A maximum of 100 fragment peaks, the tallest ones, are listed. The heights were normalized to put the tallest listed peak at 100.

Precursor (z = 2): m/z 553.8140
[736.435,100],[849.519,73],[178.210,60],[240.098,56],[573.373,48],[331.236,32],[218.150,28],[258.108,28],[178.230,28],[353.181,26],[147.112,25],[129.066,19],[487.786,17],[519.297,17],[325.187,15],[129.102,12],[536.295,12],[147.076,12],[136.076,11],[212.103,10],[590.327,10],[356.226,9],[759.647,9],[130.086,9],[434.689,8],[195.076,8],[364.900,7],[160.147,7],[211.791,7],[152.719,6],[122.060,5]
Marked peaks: 147.112 [y1], 218.150 [y2], 331.236 [y3], 573.373 [y4], 736.435 [y5], 849.519 [y6], 258.108 [b2], 129.102 [y1-H2O], 130.086 [y1-NH3], 240.098 [b2-H2O], 353.181 [b3-H2O], 590.327 [internal YK[+114.0429]LA], 136.076 [imm. Y]
Likeliest peptide: EQIYK[+114.0429]LAK
Chance of being right: 99%
Modifications: a diglycine remnant of ubiquitin on K5
Formula: C50H83N13O15
Precursor mass error: +0.3 ppm
Explained intensity: 64%
Backbone bonds with an ion: 6 of 7
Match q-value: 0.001
Observed mass: 1105.613 Da
Residues whose order the peaks leave open: E1-Q2

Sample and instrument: Biological source: Homo sapiens. Recorded for this sample: strain: HEK293T; material: cells; extract: K-ε-GG ubiquitin remnant peptide enrichment. Digestion enzyme: trypsin. Data were collected with HCD fragmentation on Orbitrap Fusion Lumos.